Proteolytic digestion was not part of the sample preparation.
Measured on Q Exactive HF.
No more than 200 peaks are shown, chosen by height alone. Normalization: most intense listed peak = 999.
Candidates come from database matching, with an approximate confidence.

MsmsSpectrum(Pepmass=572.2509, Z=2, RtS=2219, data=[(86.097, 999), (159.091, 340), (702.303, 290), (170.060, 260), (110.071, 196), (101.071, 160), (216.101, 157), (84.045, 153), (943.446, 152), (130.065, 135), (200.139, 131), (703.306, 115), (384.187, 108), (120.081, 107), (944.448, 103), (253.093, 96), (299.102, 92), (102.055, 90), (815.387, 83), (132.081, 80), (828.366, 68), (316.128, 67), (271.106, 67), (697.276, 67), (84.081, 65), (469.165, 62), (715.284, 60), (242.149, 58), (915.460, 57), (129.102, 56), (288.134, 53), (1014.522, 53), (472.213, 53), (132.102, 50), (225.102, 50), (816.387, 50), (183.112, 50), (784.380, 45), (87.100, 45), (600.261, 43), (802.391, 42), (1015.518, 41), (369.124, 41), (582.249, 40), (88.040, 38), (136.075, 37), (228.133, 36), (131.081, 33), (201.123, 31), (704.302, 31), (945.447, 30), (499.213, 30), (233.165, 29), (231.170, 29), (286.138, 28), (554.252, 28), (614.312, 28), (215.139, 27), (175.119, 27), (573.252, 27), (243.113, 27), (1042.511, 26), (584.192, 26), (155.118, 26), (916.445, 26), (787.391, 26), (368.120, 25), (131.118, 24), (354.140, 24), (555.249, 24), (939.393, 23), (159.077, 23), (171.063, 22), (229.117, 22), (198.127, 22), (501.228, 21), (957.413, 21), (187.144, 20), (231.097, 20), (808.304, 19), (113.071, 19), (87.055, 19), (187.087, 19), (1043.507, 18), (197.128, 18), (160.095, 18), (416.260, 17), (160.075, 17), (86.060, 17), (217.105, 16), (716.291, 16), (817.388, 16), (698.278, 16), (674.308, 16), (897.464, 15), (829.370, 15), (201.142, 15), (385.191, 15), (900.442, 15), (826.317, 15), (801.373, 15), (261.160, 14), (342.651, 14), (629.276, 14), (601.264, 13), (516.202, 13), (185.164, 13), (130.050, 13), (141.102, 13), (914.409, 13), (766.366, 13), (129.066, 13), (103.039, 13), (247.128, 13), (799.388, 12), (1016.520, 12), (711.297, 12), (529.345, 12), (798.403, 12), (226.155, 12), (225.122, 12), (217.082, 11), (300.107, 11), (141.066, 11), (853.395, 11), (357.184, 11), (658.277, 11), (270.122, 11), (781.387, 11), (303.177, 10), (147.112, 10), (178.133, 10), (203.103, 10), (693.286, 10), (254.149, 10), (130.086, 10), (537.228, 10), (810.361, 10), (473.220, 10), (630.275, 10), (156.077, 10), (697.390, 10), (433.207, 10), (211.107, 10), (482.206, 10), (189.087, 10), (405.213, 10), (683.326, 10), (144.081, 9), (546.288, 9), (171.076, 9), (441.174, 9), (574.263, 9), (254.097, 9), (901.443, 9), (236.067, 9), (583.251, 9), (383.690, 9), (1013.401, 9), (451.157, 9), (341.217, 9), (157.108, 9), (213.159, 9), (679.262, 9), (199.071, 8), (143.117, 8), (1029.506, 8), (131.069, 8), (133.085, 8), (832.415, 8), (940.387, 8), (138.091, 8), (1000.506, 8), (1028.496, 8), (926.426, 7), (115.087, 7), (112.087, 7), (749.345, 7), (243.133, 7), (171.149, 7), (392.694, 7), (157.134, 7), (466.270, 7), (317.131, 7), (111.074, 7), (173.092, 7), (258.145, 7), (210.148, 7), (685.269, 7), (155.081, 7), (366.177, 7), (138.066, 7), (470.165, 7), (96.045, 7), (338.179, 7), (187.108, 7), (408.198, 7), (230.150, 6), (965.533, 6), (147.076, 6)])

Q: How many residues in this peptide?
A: The peptide has 9 residues.

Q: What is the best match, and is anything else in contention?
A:
- WELDTDHDL: 99%

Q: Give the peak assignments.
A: y1 = 132.102; y2 = 247.128; y3 = 384.187; y4 = 499.213; y5 = 600.261; y6 = 715.284; y7 = 828.366; y8 = 957.413; b2 = 316.128; y2-H2O = 229.117; y3-H2O = 366.177; y5-H2O = 582.249; y6-H2O = 697.276; y7-H2O = 810.361; y8-H2O = 939.393; a2 = 288.134; int(TDH) = 354.140; int(DHD) = 368.120; int(DTDH) = 469.165; immonium E-H2O = 84.045; immonium L/I = 86.097; immonium D = 88.040; immonium E = 102.055; immonium H = 110.071; immonium W = 159.091; immonium L/I M+1 = 87.100; immonium H M+1 = 111.074; immonium W M+1 = 160.095; b2 M+1 = 317.131; y3 M+1 = 385.191; int(DTDH) M+1 = 470.165; y5-H2O M+1 = 583.251; y5 M+1 = 601.264; y6-H2O M+1 = 698.278; y6 M+1 = 716.291; y7 M+1 = 829.370

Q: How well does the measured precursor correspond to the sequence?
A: theoretical_mz=572.2513; error=-0.7 ppm.

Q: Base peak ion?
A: The peak at m/z 86.097 comes from immonium L/I, that is, the immonium ion of leucine or isoleucine.

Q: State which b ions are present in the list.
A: b2.

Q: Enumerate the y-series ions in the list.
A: y1, y2, y3, y4, y5, y6, y7 and y8.